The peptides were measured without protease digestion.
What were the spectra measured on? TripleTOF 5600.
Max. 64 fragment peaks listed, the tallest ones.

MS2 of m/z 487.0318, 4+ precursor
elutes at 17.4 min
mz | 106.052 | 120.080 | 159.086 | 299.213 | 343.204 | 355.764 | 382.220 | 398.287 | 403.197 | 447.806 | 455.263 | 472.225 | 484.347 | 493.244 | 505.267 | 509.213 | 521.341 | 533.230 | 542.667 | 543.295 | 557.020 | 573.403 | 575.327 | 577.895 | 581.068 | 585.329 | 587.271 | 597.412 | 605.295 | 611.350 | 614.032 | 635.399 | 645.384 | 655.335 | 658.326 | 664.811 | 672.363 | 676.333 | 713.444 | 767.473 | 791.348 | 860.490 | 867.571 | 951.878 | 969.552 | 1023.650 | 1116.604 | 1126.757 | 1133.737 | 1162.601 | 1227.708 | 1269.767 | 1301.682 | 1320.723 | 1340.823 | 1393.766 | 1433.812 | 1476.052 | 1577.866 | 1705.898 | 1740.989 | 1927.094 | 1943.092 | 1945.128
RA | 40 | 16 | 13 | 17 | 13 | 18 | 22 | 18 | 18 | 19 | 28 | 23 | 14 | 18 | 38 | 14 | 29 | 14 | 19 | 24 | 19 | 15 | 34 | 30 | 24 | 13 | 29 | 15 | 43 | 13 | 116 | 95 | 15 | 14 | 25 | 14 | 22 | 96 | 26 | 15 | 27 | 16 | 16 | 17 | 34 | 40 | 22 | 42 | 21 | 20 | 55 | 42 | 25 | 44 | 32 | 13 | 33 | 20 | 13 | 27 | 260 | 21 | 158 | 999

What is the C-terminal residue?
Serine, i.e. S.

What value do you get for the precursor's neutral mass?
1944.098 Da, from (m/z − 1.00728) × 4.

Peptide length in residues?
It contains 16 residues.

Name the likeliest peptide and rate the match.
IRKNILRFLDAERDVS (prob. 99%)

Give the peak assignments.
106.052 -> y1 | 120.080 -> Imm-F | 398.287 -> b3 | 403.197 -> y10+++ | 447.806 -> b7++ | 472.225 -> DAER internal | 521.341 -> b8++ | 542.667 -> b13+++ | 577.895 -> b9++ | 587.271 -> y5-H2O | 605.295 -> y5 | 611.350 -> y15+++ | 614.032 -> b15+++ | 635.399 -> b10++ | 658.326 -> y6-H2O | 676.333 -> y6 | 791.348 -> y7 | 1023.650 -> b8-H2O | 1269.767 -> b10 | 1320.723 -> y11 | 1340.823 -> b11 | 1433.812 -> y12 | 1740.989 -> b14 | 1945.128 -> precursor

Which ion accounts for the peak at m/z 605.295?
m/z 605.295 is assigned as y5, that is, the last 5 residues (ERDVS), charge 1+.